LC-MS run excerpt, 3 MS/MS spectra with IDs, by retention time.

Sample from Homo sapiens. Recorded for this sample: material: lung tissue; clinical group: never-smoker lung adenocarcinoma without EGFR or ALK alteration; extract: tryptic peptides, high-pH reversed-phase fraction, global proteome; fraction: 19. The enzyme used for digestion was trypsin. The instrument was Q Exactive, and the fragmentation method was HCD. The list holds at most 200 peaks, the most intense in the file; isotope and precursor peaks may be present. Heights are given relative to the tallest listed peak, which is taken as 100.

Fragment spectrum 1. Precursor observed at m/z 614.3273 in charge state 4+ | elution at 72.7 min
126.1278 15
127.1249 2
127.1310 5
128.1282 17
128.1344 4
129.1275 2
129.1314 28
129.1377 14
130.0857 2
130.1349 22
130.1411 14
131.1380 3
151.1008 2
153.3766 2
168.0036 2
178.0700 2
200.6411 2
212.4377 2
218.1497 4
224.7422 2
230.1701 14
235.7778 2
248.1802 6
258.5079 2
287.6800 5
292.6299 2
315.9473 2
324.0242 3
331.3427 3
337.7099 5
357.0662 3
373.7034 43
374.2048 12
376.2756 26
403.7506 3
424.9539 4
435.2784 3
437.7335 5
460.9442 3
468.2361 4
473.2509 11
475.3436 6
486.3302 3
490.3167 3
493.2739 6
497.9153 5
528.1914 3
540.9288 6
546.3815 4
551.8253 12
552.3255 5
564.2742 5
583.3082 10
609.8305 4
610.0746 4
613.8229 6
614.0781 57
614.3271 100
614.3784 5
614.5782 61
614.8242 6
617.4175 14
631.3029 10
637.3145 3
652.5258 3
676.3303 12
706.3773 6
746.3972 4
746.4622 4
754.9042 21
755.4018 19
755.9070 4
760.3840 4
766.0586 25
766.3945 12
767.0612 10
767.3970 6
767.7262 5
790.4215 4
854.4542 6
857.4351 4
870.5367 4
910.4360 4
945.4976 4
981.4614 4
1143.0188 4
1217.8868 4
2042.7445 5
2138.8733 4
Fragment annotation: [(376.28, "y1 +K[TMT6plex]"), (475.34, "y2 +V"), (546.38, "y3 +A"), (617.42, "y4 +A"), (746.46, "y5 +E"), (551.83, "y8++ +REA"), (706.38, "y11++ +GHD"), (754.90, "y12++ +P"), (790.42, "y13++ +A"), (854.45, "y14++ +Q"), (287.68, "b3++ +[TMT6plex]-STR"), (746.40, "b5 +GD"), (373.70, "b5++"), (437.73, "b6++ +Q"), (945.50, "b7 +A"), (473.25, "b7++"), (676.33, "b11++"), (857.44, "b6-NH3"), (910.44, "b15-NH3++"), (981.46, "b17-NH3++"), (614.08, "precursor++++"), (230.17, "whole tag"), (126.13, "tag reporter"), (127.12, "tag reporter"), (127.13, "tag reporter"), (128.13, "tag reporter"), (128.13, "tag reporter"), (129.13, "tag reporter"), (129.13, "tag reporter"), (129.14, "tag reporter"), (130.13, "tag reporter"), (130.14, "tag reporter"), (131.14, "tag reporter"), (374.20, "b5++ isotope"), (552.33, "y8++ isotope"), (614.33, "precursor++++ isotope"), (614.58, "precursor++++ 2nd isotope"), (614.82, "precursor++++ 3rd isotope"), (755.40, "y12++ isotope"), (755.91, "y12++ 2nd isotope")]
Top hit: [TMT6plex]-STRGDQAPGHDREAEAAVK[TMT6plex] isolated at M+1 - 99%
Calculated monoisotopic mass: 2452.2824 Da | Matched intensity: 73% | From protein: Synaptotagmin-like protein 1 (SYTL1, Q8IYJ3) | Position in protein: 111-129 | Taxon: Homo sapiens | Precursor neutral mass: 2453.280 Da (M+1 peak)

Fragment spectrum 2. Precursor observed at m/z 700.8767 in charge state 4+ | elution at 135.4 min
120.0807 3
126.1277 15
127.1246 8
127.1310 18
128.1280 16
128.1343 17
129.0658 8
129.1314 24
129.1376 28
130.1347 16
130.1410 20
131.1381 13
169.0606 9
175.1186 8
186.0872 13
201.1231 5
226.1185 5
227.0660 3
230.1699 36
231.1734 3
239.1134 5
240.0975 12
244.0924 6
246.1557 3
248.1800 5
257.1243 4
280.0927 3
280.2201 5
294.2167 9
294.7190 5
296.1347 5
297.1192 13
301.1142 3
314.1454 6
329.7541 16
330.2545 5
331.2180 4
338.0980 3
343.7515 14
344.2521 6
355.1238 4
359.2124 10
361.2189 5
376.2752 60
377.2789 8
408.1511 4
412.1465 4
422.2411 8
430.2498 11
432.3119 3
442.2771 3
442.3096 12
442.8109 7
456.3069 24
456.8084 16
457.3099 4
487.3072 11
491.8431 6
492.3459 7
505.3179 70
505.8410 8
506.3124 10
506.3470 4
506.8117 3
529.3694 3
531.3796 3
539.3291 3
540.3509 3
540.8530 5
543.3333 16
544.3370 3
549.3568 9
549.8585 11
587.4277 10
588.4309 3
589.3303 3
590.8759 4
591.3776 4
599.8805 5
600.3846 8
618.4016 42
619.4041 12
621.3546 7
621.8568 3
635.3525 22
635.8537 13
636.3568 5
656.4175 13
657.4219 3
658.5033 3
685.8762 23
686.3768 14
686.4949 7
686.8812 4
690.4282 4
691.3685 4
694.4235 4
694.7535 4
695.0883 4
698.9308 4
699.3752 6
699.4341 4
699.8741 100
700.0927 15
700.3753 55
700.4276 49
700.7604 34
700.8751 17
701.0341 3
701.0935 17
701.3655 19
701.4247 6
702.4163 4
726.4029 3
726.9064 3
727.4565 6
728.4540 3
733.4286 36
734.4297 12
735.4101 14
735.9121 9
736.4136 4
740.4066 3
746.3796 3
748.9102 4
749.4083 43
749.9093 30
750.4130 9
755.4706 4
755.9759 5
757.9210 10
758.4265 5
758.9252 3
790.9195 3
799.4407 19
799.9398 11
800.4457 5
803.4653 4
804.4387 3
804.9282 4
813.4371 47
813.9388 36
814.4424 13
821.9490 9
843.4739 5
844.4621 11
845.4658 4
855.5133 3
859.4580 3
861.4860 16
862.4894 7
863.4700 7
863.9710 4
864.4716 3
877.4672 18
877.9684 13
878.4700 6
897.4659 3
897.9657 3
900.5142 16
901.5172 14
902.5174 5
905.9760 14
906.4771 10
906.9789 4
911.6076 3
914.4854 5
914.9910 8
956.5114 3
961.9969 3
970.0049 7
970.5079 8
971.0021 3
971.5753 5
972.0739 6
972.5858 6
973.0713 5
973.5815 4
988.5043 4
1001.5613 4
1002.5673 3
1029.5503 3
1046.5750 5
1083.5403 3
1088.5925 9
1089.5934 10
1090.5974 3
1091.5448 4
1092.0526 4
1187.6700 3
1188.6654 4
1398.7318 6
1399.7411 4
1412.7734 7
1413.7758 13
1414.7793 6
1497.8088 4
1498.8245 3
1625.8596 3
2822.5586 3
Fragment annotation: [(376.28, "y1 +K[TMT6plex]"), (505.32, "y2 +E"), (618.40, "y3 +L"), (733.43, "y4 +D"), (861.49, "y5 +Q"), (1046.58, "y7 +GQ"), (359.21, "b1 +[TMT6plex]-E"), (430.25, "b2 +A"), (543.33, "b3 +L"), (656.42, "b4 +L"), (727.46, "b5 +A"), (855.51, "b6 +Q"), (506.31, "b7++ +R"), (635.35, "b9++ +EE"), (1398.73, "b10 +E"), (1497.81, "b11 +V"), (749.41, "b11++"), (1625.86, "b12 +Q"), (813.44, "b12++"), (877.47, "b13++ +Q"), (905.98, "b14++ +G"), (970.00, "b15++ +Q"), (1091.54, "b17++ +QD"), (487.31, "y2-H2O"), (843.47, "y5-H2O"), (844.46, "y5-NH3"), (422.24, "y5-H2O++"), (740.41, "b11-H2O++"), (804.44, "b12-H2O++"), (804.93, "b12-NH3++"), (897.47, "b14-NH3++"), (331.22, "a1"), (186.09, "int QG"), (244.09, "int QD"), (257.12, "int QQ"), (314.15, "int QQG"), (230.17, "whole tag"), (126.13, "tag reporter"), (127.12, "tag reporter"), (127.13, "tag reporter"), (128.13, "tag reporter"), (128.13, "tag reporter"), (129.13, "tag reporter"), (129.14, "tag reporter"), (130.13, "tag reporter"), (130.14, "tag reporter"), (131.14, "tag reporter"), (231.17, "whole tag isotope"), (377.28, "y1 isotope"), (506.81, "b7++ isotope"), (544.34, "b3 isotope"), (619.40, "y3 isotope"), (635.85, "b9++ isotope"), (636.36, "b9++ 2nd isotope"), (657.42, "b4 isotope"), (728.45, "b5 isotope"), (734.43, "y4 isotope"), (749.91, "b11++ isotope"), (750.41, "b11++ 2nd isotope"), (813.94, "b12++ isotope"), (814.44, "b12++ 2nd isotope"), (845.47, "y5-NH3 isotope"), (862.49, "y5 isotope"), (877.97, "b13++ isotope"), (878.47, "b13++ 2nd isotope"), (897.97, "b14-NH3++ isotope"), (906.48, "b14++ isotope"), (906.98, "b14++ 2nd isotope"), (970.51, "b15++ isotope"), (971.00, "b15++ 2nd isotope"), (1092.05, "b17++ isotope"), (1399.74, "b10 isotope"), (1498.82, "b11 isotope")]
Top hit: [TMT6plex]-EALLAQREEEVQQGQQDLEK[TMT6plex] isolated at M+1 - 99%
Calculated monoisotopic mass: 2798.4816 Da | Matched intensity: 48% | From protein: A-kinase anchor protein 13 (AKAP13, Q12802) | Position in protein: 2616-2635 | Taxon: Homo sapiens | Precursor neutral mass: 2799.478 Da (M+1 peak)

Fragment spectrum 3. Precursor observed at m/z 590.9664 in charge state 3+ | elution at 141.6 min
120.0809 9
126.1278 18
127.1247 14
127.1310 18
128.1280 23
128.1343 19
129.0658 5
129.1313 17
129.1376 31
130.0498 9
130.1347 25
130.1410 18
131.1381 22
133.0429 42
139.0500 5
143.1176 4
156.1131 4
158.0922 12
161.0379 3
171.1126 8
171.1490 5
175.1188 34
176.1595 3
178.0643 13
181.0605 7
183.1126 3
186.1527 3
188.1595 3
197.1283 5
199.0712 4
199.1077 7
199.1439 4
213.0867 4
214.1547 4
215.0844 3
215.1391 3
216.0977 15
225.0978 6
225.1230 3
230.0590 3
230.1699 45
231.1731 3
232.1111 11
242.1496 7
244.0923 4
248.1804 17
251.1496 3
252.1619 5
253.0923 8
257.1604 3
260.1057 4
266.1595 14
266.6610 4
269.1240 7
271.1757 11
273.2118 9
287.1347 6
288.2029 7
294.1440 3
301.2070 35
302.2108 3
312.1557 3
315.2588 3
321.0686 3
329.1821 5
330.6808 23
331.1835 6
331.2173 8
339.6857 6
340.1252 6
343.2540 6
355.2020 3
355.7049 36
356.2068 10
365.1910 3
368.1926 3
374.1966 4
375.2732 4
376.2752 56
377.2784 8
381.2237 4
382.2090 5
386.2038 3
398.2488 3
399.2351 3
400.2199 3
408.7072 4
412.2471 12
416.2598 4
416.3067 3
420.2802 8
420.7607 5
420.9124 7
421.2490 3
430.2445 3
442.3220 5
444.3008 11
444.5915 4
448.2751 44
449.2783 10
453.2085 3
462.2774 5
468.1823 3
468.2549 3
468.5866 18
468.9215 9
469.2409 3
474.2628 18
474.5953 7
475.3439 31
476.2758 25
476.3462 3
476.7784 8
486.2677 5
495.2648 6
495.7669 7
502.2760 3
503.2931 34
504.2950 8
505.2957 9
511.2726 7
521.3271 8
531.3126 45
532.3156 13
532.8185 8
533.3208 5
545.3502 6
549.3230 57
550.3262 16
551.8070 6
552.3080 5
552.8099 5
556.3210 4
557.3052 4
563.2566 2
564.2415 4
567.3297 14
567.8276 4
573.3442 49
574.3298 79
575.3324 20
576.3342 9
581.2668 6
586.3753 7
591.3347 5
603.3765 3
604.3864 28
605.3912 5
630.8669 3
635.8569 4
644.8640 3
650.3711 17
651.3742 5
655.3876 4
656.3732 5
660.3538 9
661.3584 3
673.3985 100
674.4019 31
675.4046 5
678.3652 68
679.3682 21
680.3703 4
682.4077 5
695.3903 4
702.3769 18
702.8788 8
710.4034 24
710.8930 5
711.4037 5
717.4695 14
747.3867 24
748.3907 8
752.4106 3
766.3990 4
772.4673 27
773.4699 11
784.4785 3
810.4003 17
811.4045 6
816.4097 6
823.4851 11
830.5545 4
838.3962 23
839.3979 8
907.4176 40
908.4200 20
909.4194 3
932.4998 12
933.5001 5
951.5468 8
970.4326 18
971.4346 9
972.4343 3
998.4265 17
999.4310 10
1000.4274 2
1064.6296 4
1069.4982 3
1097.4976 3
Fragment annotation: [(175.12, "y1 +R"), (288.20, "y2 +L"), (416.26, "y3 +Q"), (503.29, "y4 +S"), (574.33, "y5 +A"), (673.40, "y6 +V"), (772.47, "y7 +V"), (932.50, "y8 +C[Carbamidomethyl]"), (301.21, "b1 +[TMT6plex]-A"), (448.28, "b2 +F"), (549.32, "b3 +T"), (678.37, "b4 +E"), (838.40, "b5 +C[Carbamidomethyl]"), (998.43, "b6 +C[Carbamidomethyl]"), (1097.50, "b7 +V"), (158.09, "y1-NH3"), (271.18, "y2-NH3"), (398.25, "y3-H2O"), (399.24, "y3-NH3"), (486.27, "y4-NH3"), (556.32, "y5-H2O"), (557.31, "y5-NH3"), (655.39, "y6-H2O"), (656.37, "y6-NH3"), (531.31, "b3-H2O"), (660.35, "b4-H2O"), (273.21, "a1"), (420.28, "a2"), (521.33, "a3"), (650.37, "a4"), (810.40, "a5"), (970.43, "a6"), (1069.50, "a7"), (143.12, "int VA-CO"), (171.11, "int VA"), (171.15, "int VV-CO"), (199.14, "int VV"), (214.15, "int QL-CO"), (216.10, "int SQ"), (232.11, "int C[Carbamidomethyl]V-CO"), (242.15, "int QL"), (260.11, "int C[Carbamidomethyl]V"), (269.12, "int ASQ-H2O"), (287.13, "int ASQ"), (321.07, "int C[Carbamidomethyl]C[Carbamidomethyl]"), (329.18, "int SQL"), (386.20, "int VASQ"), (400.22, "int ASQL"), (120.08, "imm(F)"), (133.04, "imm(C(cam))"), (230.17, "whole tag"), (126.13, "tag reporter"), (127.12, "tag reporter"), (127.13, "tag reporter"), (128.13, "tag reporter"), (128.13, "tag reporter"), (129.13, "tag reporter"), (129.14, "tag reporter"), (130.13, "tag reporter"), (130.14, "tag reporter"), (131.14, "tag reporter"), (231.17, "whole tag isotope"), (302.21, "b1 isotope"), (449.28, "b2 isotope"), (504.30, "y4 isotope"), (532.32, "b3-H2O isotope"), (533.32, "b3-H2O 2nd isotope"), (550.33, "b3 isotope"), (575.33, "y5 isotope"), (576.33, "y5 2nd isotope"), (651.37, "a4 isotope"), (661.36, "b4-H2O isotope"), (674.40, "y6 isotope"), (675.40, "y6 2nd isotope"), (679.37, "b4 isotope"), (680.37, "b4 2nd isotope"), (773.47, "y7 isotope"), (811.40, "a5 isotope"), (839.40, "b5 isotope"), (933.50, "y8 isotope"), (971.43, "a6 isotope"), (972.43, "a6 2nd isotope"), (999.43, "b6 isotope"), (1000.43, "b6 2nd isotope")]
Top hit: [TMT6plex]-AFTEC[Carbamidomethyl]C[Carbamidomethyl]VVASQLR isolated at M+1 - 99%
Calculated monoisotopic mass: 1768.8803 Da | Matched intensity: 58% | From protein: Complement C5 (C5, P01031) | Position in protein: 727-739 | Taxon: Homo sapiens | Precursor neutral mass: 1769.877 Da (M+1 peak)